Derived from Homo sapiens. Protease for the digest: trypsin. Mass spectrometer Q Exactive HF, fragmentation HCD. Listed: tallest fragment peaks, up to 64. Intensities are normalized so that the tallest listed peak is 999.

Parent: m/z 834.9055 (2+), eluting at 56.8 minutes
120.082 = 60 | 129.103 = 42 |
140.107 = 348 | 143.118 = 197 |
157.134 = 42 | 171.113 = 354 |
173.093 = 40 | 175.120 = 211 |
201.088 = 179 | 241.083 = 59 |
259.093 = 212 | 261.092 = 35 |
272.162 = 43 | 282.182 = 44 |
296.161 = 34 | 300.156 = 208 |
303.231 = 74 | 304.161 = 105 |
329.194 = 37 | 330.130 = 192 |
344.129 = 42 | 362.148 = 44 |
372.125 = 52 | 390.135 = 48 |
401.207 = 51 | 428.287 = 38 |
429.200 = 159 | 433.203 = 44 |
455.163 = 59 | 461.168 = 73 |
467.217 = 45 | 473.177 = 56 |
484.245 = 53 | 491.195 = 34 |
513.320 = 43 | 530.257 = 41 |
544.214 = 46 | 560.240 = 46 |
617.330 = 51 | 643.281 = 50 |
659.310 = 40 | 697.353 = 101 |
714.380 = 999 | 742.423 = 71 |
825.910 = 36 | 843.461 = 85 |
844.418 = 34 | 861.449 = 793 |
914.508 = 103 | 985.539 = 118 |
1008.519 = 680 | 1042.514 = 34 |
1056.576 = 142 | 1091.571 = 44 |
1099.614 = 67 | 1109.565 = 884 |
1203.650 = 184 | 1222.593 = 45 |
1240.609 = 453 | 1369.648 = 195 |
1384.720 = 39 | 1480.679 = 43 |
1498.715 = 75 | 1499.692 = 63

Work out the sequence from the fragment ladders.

In neutral form, the 2+ precursor at m/z 834.9055 has a mass of 1667.796 Da.

y series, reading in from the C-terminus, initial value water plus a proton (19.018):
y1 175.120: +156.102 = R
y2 304.161: +129.041 = E
y3 433.203: +129.042 = E
y? 617.330: +184.127 = a gap that could be A + L/I
y? 714.380: +97.050 = P
y? 861.449: +147.069 = F
y? 1008.519: +147.070 = F
y? 1109.565: +101.046 = T
y? 1240.609: +131.044 = M
y? 1369.648: +129.039 = E
Step from the final y ion to the whole peptide (MH+): 299.16 = a gap that could be L/I + W

For the b series, read from the N-terminus and start from a proton (1.007):
b2 171.113: +170.106 = a gap that could be A + V, or G + L/I
b3 300.156: +129.043 = E
b4 429.200: +129.044 = E
b5 560.240: +131.040 = M

Partial sequence: [170.106]EEMTFFP[184.127]EER.

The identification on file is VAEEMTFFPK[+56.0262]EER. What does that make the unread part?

170.106 = VA (calculated 170.106)
184.127 = K[+56.0262] (calculated 184.121)
Peptide mass: 1667.787 Da (calculated).

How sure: 90%
Peaks accounted for: 714.380 = y(5) | 1109.565 = y(8) | 861.449 = y(6) | 1008.519 = y(7) | 1240.609 = y(9) | 171.113 = b(2) | 259.093 = internal EE | 175.120 = y(1) | 300.156 = b(3) | 143.118 = a(2) | 1369.648 = y(10) | 330.130 = internal AEE | 201.088 = internal AE | 429.200 = b(4) | 304.161 = y(2) | 697.353 = y(5)-NH3 | 461.168 = internal AEEM | 120.082 = F immonium | 241.083 = internal EE-H2O | 372.125 = internal EEM-H2O | 401.207 = a(4) | 617.330 = y(4) | 643.281 = b(6)-H2O | 390.135 = internal EEM | 560.240 = b(5) | 1222.593 = y(9)-H2O | 282.182 = internal PK[+56.0262] | 433.203 = y(3) | 1480.679 = y(11)-H2O | 272.162 = a(3) | 173.093 = internal AE-CO | 261.092 = internal EM | 844.418 = y(6)-NH3